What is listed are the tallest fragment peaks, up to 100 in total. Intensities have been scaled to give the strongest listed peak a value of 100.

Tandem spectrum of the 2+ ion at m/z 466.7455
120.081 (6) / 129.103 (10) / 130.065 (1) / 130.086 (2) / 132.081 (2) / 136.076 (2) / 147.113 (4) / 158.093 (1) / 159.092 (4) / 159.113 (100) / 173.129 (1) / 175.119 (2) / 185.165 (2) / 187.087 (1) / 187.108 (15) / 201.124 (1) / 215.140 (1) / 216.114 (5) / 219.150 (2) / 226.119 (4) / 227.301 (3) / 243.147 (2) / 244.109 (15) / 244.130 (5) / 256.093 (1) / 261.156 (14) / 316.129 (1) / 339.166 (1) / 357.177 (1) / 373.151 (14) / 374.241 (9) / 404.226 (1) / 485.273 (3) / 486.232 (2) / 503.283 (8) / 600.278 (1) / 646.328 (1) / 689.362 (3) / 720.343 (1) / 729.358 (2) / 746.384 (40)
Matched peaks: [(159.113, "a2"), (746.384, "y6"), (244.109, "internal-GW"), (187.108, "b2"), (373.151, "internal-GWE"), (261.156, "y2"), (129.103, "y1-18"), (374.241, "y3"), (503.283, "y4"), (244.130, "b3"), (216.114, "internal-GW-28"), (147.113, "y1"), (159.092, "imm(W)"), (226.119, "b3-18"), (689.362, "y5"), (485.273, "y4-18"), (729.358, "y6-17"), (130.086, "y1-17"), (243.147, "y2-18"), (316.129, "internal-WE"), (357.177, "internal-ELN"), (339.166, "internal-ELN-18")]
Match: SVGWELNK (near certain, 99%)
Modifications: none
Formula: C42H65N11O13
Monoisotopic mass: 931.4763 Da
Error: +0.1 ppm
Share of listed intensity explained: 88%
Backbone bonds with an ion: 6 of 7
Measured neutral mass: 931.476 Da
Specificity: one end was not made by the enzyme
Stretches of unproven order: S1-V2

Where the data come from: The biological source of the sample is Arabidopsis thaliana. Sample details: strain: Col-0; material: seedlings, 7-day-old; extract: streptavidin pull-down of biotinylated proteins, on-bead trypsin digest. Digestion was done with trypsin. MS2 spectra: HCD, acquired on Orbitrap Exploris 480.